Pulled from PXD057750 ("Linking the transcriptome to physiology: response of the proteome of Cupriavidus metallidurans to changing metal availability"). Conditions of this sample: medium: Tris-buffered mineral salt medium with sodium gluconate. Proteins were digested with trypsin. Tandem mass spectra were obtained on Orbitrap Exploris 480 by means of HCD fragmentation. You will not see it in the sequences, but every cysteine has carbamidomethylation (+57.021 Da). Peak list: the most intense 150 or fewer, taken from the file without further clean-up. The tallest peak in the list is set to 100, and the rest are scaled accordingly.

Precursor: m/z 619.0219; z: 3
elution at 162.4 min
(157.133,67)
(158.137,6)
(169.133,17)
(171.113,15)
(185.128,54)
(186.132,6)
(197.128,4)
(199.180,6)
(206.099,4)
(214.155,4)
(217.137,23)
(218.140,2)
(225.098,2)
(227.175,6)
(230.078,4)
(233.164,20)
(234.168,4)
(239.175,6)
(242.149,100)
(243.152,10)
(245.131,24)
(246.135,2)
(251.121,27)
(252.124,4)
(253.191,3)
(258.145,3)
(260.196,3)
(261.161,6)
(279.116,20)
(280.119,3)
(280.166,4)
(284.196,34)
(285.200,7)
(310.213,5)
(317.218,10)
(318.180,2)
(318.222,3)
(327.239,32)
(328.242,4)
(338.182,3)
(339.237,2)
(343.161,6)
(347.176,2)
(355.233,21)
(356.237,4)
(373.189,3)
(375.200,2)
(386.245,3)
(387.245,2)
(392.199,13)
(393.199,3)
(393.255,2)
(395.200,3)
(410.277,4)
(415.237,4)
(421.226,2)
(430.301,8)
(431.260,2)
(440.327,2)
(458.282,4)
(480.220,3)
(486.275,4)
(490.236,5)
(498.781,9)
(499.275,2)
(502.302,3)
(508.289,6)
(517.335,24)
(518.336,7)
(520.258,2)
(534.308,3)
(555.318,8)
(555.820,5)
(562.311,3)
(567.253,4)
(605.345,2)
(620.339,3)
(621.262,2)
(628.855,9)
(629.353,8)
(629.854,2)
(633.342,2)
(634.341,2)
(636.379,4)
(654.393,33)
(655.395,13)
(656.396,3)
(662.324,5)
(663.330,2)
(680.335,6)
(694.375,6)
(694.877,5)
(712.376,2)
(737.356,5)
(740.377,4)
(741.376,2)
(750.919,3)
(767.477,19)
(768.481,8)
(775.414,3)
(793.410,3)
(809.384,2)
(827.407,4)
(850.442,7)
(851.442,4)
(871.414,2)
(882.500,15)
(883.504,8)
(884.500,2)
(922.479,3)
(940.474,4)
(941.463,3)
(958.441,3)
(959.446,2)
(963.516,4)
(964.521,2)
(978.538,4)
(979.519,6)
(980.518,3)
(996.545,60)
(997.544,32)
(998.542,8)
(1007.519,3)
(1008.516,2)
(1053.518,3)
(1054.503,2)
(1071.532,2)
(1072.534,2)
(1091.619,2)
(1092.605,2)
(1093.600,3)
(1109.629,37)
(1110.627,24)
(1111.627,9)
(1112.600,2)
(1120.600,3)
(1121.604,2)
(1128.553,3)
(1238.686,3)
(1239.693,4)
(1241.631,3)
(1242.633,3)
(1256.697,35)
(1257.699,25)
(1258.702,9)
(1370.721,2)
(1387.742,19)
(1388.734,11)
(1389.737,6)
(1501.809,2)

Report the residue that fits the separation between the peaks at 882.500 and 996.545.
Measured gap 114.045 versus residue mass 114.043: a match to asparagine (N).

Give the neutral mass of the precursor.
1854.044 Da. Working: subtract the proton mass 1.00728 from the m/z, then multiply by 3.

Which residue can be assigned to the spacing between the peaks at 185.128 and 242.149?
Peak-to-peak difference 57.021; matches glycine (G), residue mass 57.021.

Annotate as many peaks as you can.
y2	260.196
y3	317.218
y4	430.301
y5	517.335
y6	654.393
y7	767.477
y8	882.500
y9	996.545
y9++	498.781
y10	1109.629
y10++	555.318
y11	1256.697
y11++	628.855
y12	1387.742
y12++	694.375
y13++	750.919
b2	185.128
b3	242.149
b4	355.233
y6-H2O	636.379
y9-H2O	978.538
y9-NH3	979.519
y10-H2O	1091.619
y10-NH3	1092.605
y11-H2O	1238.686
y12-NH3	1370.721
a2	157.133
a3	214.155
a4	327.239
GL internal	171.113
LL-CO internal	199.180
LM-CO internal	217.137
HS internal	225.098
LL internal	227.175
ND internal	230.078
FI-CO internal	233.164
LM internal	245.131
MF-CO internal	251.121
SLG internal	258.145
FI internal	261.161
MF internal	279.116
GLL internal	284.196
IHS internal	338.182
IND internal	343.161
FIN internal	375.200
LMF internal	392.199
HSLG internal	395.200
GLLM internal	415.237
NDIH internal	480.220
a2 iso1	158.137
b2 iso1	186.132
LM-CO internal iso1	218.140
FI-CO internal iso1	234.168
b3 iso1	243.152
LM internal iso1	246.135
MF-CO internal iso1	252.124
MF internal iso1	280.119
GLL internal iso1	285.200
y3 iso1	318.222
a4 iso1	328.242
b4 iso1	356.237
y5 iso1	518.336
y10++ iso1	555.820
y11++ iso1	629.353
y11++ iso2	629.854
y6 iso1	655.395
y6 iso2	656.396
y12++ iso1	694.877
y7 iso1	768.481
y8 iso1	883.504
y8 iso2	884.500
y9-NH3 iso1	980.518
y9 iso1	997.544
y9 iso2	998.542
y10-NH3 iso1	1093.600
y10 iso1	1110.627
y10 iso2	1111.627
y11-H2O iso1	1239.693
y11 iso1	1257.699
y11 iso2	1258.702
y12 iso1	1388.734
y12 iso2	1389.737

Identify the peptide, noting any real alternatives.
* IAGLLMFINDIHSLGLK - 99%

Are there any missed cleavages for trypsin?
None.

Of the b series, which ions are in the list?
b2, b3 and b4.

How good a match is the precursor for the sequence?
The expected m/z is 619.0219, making the error +0.1 ppm.

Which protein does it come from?
ABC-type transporter, periplasmic component (Rmet_3518, Q1LHI6), residues 252 to 268.